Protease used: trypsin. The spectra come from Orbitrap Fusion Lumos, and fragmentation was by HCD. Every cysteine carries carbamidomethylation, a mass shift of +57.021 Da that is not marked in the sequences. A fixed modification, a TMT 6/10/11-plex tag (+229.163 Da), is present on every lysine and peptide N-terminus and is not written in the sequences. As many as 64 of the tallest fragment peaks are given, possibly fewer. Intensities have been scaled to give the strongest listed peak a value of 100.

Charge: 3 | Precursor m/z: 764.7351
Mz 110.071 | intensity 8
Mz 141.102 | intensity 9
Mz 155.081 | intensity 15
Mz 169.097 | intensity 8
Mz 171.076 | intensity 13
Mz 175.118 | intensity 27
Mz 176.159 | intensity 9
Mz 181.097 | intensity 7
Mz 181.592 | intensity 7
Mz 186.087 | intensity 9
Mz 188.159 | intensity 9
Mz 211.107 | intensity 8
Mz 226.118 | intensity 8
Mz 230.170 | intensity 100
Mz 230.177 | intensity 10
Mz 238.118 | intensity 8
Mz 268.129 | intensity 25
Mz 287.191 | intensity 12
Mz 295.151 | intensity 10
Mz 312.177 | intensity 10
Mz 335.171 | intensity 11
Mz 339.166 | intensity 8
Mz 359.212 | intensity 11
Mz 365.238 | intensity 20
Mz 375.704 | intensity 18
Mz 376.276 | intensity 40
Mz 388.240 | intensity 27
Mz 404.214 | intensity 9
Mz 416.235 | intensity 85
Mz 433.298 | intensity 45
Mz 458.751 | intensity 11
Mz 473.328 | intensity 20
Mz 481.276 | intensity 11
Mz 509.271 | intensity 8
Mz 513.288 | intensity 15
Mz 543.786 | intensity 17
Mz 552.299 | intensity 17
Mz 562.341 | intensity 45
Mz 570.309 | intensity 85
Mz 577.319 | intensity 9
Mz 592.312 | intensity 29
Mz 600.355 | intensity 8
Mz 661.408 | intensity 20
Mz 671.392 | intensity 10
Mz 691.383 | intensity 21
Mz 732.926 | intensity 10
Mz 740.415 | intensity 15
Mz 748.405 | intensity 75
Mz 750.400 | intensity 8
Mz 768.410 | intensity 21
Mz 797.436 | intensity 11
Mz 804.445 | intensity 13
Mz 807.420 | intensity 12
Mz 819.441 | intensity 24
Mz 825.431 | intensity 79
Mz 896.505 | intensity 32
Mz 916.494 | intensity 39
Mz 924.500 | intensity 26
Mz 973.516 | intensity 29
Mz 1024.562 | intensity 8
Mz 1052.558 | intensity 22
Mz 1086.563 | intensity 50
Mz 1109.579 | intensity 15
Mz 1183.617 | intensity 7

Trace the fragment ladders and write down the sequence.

The neutral mass of the precursor (m/z 764.7351, 3+) is 2291.183 Da.

The y ions, taken from the C-terminus, build up from water plus a proton (19.018):
y1 376.276: +357.258 = K(+229.16)
y2 433.298: +57.022 = G
y3 562.341: +129.043 = E
y4 691.383: +129.042 = E
y5 748.405: +57.022 = G
y6 819.441: +71.036 = A
y7 916.494: +97.053 = P
y8 973.516: +57.022 = G
y9 1086.563: +113.047 = P(+15.99)
y10 1183.617: +97.054 = P
Interval from the last y ion to the full peptide (MH+): 1108.57 = an unread stretch

The b series goes from the N-terminus, and its starting value is a proton (1.007):
b1 287.191: +286.184 = G with the terminal +229.16
b2 416.235: +129.044 = E
b3 513.288: +97.053 = P
b4 570.309: +57.021 = G
b6 768.410: +198.101 = a gap that fits P + T (order open)
b7 825.431: +57.021 = G
b8 924.500: +99.069 = V
b9 1052.558: +128.058 = Q
b10 1109.579: +57.021 = G

Putting the steps together: GEPG<gap 198.101>GVQGPP[Oxidation]GPAGEEGK. This is not a full sequence.

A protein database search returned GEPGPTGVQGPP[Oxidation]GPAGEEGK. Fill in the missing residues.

198.101 = PT (calculated 198.100)
The peptide's calculated mass is 2291.180 Da.

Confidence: high, 90%
Fragment matches:
mz,ion
141.102,int. PA-CO
155.081,int. PG
169.097,int. PA
171.076,int. P[Oxidation]G
186.087,int. QG
211.107,int. PP[Oxidation]
226.118,int. GPA
230.170,whole tag
268.129,int. GPP[Oxidation]
287.191,b1
339.166,int. P[Oxidation]GPA
376.276,y1
388.240,a2
416.235,b2
433.298,y2
458.751,y7(2+)
509.271,int. PGPTGV
513.288,b3
543.786,y9(2+)
552.299,b4-H2O
562.341,y3
570.309,b4
592.312,y10(2+)
691.383,y4
740.415,a6
748.405,y5
750.400,b6-H2O
768.410,b6
797.436,a7
807.420,b7-H2O
819.441,y6
825.431,b7
896.505,a8
916.494,y7
924.500,b8
973.516,y8
1024.562,a9
1052.558,b9
1086.563,y9
1109.579,b10
1183.617,y10